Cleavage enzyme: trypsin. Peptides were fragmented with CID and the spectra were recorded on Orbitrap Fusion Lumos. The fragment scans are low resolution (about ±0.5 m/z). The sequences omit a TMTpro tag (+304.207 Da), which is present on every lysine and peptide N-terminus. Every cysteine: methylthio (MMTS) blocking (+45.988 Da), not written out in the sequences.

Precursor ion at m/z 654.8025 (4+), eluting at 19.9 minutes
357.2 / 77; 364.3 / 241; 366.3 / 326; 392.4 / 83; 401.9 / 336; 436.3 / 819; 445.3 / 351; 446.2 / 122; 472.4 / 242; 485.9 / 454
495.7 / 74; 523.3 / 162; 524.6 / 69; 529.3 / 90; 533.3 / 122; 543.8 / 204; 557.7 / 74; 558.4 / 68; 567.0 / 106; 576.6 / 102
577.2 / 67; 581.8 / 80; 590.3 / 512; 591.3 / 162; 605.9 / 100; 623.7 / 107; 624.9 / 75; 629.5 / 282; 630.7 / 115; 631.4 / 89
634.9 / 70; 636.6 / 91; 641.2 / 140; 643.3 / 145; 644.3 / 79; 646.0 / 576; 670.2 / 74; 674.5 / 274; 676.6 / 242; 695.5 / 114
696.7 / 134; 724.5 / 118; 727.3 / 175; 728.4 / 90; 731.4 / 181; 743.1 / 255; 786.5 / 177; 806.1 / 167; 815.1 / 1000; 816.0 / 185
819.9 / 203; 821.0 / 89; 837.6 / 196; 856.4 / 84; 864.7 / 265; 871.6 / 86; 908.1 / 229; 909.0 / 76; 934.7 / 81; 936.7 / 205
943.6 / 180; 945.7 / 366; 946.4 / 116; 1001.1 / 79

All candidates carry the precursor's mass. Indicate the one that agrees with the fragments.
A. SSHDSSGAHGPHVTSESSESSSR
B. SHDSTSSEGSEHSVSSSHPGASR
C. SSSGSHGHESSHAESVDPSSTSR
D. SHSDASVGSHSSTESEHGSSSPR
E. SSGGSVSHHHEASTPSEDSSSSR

Answer: D, SHSDASVGSHSSTESEHGSSSPR.

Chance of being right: 99%
Peak assignments:
364.3 → a1 or y7++
366.3 → b4++
392.4 → b1
401.9 → b5++
445.3 → b6++
472.4 → y9++
495.7 → y14+++
523.3 → b8++
529.3 → b2
533.3 → y5
567.0 → b9++
590.3 → y6
591.3 → y6 isotope
674.5 → y13++
727.3 → y7
728.4 → y7 isotope
731.4 → b4
743.1 → y14++
786.5 → y15++
815.1 → y16++
837.6 → b14++
856.4 → y8
864.7 → y17++
908.1 → y18++
943.6 → y9 or y19++
945.7 → b16++
1001.1 → y20++